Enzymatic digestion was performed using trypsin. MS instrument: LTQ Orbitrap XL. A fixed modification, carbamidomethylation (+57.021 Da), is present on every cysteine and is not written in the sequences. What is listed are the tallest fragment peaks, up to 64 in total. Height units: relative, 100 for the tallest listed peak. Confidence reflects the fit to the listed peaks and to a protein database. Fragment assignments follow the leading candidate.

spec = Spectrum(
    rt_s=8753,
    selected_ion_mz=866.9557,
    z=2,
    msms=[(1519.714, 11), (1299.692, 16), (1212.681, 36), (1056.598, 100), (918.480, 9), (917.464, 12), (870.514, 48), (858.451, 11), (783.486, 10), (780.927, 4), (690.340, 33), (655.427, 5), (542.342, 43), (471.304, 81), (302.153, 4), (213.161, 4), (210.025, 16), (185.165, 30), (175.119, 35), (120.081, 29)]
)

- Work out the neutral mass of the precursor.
  1731.897 Da, from (m/z − 1.00728) × 2.

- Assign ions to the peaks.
  1056.60: y_9
471.30: y_4
870.51: y_8
542.34: y_5
1212.68: y_11
175.12: y_1
120.08: F immonium
858.45: parent-NH3++
783.49: y_7
655.43: y_6
780.93: y_14++
302.15: b_3-H2O

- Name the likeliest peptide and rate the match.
  ATFNSGVWSQLAPAKR (confidence 99%)

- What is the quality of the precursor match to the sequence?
  The theoretical m/z is 866.9601, which gives an error of -5.1 ppm.

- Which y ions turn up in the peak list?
  y1, y4, y5, y6, y7, y8, y9, y11 and y14.